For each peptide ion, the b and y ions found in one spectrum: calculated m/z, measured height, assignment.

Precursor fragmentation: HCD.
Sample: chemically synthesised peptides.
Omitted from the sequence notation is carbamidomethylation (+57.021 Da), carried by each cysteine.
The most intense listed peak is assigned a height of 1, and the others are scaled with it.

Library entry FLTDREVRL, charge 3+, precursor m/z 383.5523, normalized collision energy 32
132.102(0.090) = y1
336.711(0.100) = y5²⁺
387.271(0.080) = y3
394.225(0.020) = y6²⁺
444.749(1.000) = y7²⁺
501.291(0.390) = y8²⁺
516.314(0.040) = y4

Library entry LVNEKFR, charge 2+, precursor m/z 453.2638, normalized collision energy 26
175.119(0.040) = y1
213.160(0.220) = b2
322.187(0.060) = y2
327.203(0.040) = b3
347.188(0.400) = y5²⁺
396.722(0.370) = y6²⁺
450.282(0.120) = y3
456.245(0.020) = b4
579.325(0.130) = y4
693.368(1.000) = y5
792.436(0.100) = y6

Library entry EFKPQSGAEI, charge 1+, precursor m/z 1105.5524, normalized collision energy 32
261.145(0.020) = y2
405.213(0.020) = b3
476.235(0.070) = y5
502.266(0.050) = b4
604.294(0.030) = y6
630.325(0.070) = b5
701.346(1.000) = y7
717.357(0.050) = b6
774.378(0.020) = b7
829.441(0.150) = y8
845.415(0.060) = b8
974.458(0.070) = b9
976.510(0.030) = y9

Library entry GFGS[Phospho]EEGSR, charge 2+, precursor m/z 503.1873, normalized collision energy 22
175.119(0.050) = y1
205.097(0.470) = b2
262.119(0.160) = b3
262.151(0.030) = y2
319.172(0.280) = y3
401.142(0.090) = y7²⁺
429.117(0.010) = b4
448.215(0.230) = y4
474.677(0.240) = y8²⁺
558.160(0.020) = b5
577.258(0.160) = y5
687.202(0.030) = b6
744.256(0.170) = y6
801.277(1.000) = y7

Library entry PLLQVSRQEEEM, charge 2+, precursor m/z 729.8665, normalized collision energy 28
150.058(0.200) = y1
211.144(0.940) = b2
279.101(0.080) = y2
324.228(0.380) = b3
452.287(0.340) = b4
526.298(0.130) = b9²⁺
551.355(0.190) = b5
590.820(0.420) = b10²⁺
655.341(1.000) = b11²⁺
794.488(0.100) = b7
821.346(0.110) = y6
908.378(0.470) = y7
1007.446(0.450) = y8
1051.589(0.130) = b9
1135.505(0.460) = y9
1180.632(0.230) = b10
1248.589(0.490) = y10
1361.673(0.080) = y11

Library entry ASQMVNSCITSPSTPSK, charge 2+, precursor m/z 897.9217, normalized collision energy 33
147.113(0.060) = y1
159.076(0.020) = b2
234.145(0.100) = y2
287.135(0.600) = b3
331.198(0.910) = y3
418.175(0.380) = b4
432.245(0.160) = y4
517.244(0.170) = b5
519.277(0.060) = y5
616.330(1.000) = y6
631.287(0.060) = b6
703.362(0.430) = y7
718.319(0.040) = b7
804.410(0.490) = y8
878.349(0.020) = b8
917.494(0.210) = y9
991.434(0.010) = b9
1077.525(0.240) = y10
1164.557(0.380) = y11
1278.599(0.790) = y12
1377.668(0.290) = y13
1508.708(0.100) = y14